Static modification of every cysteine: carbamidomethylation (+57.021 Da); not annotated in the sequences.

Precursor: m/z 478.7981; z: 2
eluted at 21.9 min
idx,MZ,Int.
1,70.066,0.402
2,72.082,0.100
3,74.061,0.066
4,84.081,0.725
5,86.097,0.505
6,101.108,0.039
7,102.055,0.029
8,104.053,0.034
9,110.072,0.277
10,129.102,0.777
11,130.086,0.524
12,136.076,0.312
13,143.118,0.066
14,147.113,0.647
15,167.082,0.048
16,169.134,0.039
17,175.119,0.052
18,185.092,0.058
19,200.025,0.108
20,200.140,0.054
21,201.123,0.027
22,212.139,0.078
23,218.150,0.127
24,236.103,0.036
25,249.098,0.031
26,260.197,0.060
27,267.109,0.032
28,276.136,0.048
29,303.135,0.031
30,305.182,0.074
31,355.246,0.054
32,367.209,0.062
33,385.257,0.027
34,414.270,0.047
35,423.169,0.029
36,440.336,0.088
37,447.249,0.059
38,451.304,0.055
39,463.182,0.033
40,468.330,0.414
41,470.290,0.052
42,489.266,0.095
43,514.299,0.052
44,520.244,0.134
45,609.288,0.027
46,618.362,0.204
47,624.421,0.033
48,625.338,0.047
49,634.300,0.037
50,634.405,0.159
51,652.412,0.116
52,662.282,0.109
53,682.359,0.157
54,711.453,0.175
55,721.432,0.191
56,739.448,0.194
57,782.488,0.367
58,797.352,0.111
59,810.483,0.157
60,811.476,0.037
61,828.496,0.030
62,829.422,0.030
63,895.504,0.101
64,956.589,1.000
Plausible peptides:
  RVVLPSSAK (near certain)
Molecular formula: C42H77N13O12
Monoisotopic mass: 955.5815 Da
Precursor mass error: +0.2 ppm
Intensity explained: 73%
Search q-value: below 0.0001
Annotated peaks:
* 147.113 = y_1
* 218.150 = y_2
* 305.182 = y_3
* 489.266 = y_5
* 355.246 = b_3
* 468.330 = b_4
* 652.412 = b_6
* 739.448 = b_7
* 810.483 = b_8
* 129.102 = y_1-H2O
* 130.086 = y_1-NH3
* 200.140 = y_2-H2O
* 201.123 = y_2-NH3
* 451.304 = b_4-NH3
* 634.405 = b_6-H2O
* 721.432 = b_7-H2O
* 440.336 = a_4
* 624.421 = a_6
* 711.453 = a_7
* 782.488 = a_8
* 470.290 = precursor-NH3++
* 956.589 = precursor
* 167.082 = int(PS-H2O)
* 185.092 = int(PS)
* 70.066 = immonium P
* 72.082 = immonium V
* 84.081 = immonium K-NH3
* 86.097 = immonium L/I
* 101.108 = immonium K

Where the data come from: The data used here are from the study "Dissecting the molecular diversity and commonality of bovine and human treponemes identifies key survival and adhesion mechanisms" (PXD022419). The sample: organism: Treponema phagedenis; material: cell pellet. Protease: trypsin. Acquisition instrument: Q Exactive.